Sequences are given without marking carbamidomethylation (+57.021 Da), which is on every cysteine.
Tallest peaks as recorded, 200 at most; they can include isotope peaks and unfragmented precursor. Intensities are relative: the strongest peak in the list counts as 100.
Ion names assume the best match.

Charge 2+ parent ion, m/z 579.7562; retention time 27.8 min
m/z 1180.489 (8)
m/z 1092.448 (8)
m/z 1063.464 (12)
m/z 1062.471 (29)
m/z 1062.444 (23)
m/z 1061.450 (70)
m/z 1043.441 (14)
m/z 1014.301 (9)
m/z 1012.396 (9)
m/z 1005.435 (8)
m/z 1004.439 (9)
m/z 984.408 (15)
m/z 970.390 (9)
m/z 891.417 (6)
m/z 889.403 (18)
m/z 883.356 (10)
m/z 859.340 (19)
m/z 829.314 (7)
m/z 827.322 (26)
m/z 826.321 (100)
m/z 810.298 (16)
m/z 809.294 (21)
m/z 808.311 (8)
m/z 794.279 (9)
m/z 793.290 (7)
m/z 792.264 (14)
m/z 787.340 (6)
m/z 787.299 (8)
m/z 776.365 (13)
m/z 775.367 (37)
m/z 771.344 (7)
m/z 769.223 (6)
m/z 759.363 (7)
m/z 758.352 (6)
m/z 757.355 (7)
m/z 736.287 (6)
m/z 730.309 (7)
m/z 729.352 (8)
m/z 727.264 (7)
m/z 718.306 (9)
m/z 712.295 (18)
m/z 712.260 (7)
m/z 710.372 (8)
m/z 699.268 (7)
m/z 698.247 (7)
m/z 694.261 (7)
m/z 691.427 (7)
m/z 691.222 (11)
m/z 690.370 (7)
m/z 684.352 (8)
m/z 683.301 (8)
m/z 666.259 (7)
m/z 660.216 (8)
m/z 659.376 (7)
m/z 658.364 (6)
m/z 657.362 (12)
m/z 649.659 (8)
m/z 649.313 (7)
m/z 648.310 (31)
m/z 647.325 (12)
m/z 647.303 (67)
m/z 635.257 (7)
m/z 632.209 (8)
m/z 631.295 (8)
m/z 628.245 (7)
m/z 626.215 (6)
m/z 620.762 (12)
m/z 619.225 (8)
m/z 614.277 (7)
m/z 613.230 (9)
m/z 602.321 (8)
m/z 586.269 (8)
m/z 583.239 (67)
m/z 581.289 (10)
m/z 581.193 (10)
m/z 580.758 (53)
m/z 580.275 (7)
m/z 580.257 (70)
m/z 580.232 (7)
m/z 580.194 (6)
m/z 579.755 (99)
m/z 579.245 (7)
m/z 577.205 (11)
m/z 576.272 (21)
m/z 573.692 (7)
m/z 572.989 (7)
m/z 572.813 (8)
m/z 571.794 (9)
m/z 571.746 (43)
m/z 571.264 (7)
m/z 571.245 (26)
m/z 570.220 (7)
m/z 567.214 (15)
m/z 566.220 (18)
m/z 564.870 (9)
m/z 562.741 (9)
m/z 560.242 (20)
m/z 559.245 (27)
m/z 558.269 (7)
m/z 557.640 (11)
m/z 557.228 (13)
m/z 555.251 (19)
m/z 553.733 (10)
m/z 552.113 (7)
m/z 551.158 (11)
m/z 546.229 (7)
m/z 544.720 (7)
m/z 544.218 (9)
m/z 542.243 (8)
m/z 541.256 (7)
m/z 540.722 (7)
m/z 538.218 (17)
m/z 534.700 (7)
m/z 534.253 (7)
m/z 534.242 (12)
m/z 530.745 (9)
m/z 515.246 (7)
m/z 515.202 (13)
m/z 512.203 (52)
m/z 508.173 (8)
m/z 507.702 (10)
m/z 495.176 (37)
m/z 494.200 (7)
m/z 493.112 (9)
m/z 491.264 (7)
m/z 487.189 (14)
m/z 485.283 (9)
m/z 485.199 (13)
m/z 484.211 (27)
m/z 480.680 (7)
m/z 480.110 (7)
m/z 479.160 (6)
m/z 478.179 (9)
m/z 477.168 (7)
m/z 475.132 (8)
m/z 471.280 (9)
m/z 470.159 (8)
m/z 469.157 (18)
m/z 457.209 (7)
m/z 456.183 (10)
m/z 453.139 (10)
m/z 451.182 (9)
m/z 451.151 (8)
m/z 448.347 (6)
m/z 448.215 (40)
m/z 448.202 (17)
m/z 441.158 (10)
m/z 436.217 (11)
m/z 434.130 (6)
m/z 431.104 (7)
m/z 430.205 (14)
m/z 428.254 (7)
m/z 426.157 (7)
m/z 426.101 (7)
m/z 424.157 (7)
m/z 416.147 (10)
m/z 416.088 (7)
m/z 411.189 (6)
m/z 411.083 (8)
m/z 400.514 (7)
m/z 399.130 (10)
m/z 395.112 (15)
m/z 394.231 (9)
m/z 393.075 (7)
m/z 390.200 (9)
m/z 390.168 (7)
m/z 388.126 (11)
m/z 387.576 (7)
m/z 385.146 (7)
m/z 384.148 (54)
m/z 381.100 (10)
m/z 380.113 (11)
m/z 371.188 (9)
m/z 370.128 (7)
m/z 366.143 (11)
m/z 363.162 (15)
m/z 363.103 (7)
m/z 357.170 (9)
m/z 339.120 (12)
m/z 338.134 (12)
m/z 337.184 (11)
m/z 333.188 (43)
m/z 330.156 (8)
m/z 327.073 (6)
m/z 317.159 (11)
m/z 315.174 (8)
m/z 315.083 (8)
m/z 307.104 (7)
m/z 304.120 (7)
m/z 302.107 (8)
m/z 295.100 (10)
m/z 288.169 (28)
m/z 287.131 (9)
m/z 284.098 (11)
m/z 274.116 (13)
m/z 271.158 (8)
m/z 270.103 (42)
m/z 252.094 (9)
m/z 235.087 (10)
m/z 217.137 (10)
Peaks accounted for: 333.188 is y2; 448.215 is y3; 576.272 is y4; 647.303 is y5; 775.367 is y6; 889.403 is y7; 1004.439 is y8; 1061.450 is y9; 270.103 is b3; 384.148 is b4; 512.203 is b5; 583.239 is b6; 826.321 is b8; 1012.396 is b9; 430.205 is y3-H2O; 558.269 is y4-H2O; 559.245 is y4-NH3; 757.355 is y6-H2O; 1043.441 is y9-H2O; 252.094 is b3-H2O; 494.200 is b5-H2O; 495.176 is b5-NH3; 566.220 is b6-NH3; 694.261 is b7-NH3; 808.311 is b8-H2O; 809.294 is b8-NH3; 484.211 is a5; 984.408 is a9; 571.245 is p-NH3++; 579.755 is p++; 274.116 is internal DW-CO; 302.107 is internal DW; 580.257 is p++ isotope; 580.758 is p++ 2nd isotope; 648.310 is y5 isotope; 649.313 is y5 2nd isotope; 758.352 is y6-H2O isotope; 776.365 is y6 isotope; 810.298 is b8-NH3 isotope; 827.322 is b8 isotope; 1005.435 is y8 isotope; 1062.444 is y9 isotope
Rank 1: PGDNQAQDWK - confident, 99%
Modified residues: none; Chemical formula: C49H71N15O18; Precursor mass error: -10.6 ppm; Intensity explained: 45%; Bonds covered: 9 of 9; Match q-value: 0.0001; Precursor neutral mass: 1157.498 Da; Order taken from the database: none

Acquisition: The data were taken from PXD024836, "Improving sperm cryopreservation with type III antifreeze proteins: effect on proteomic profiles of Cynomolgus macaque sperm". enzyme=trypsin. The instrument was timsTOF Pro.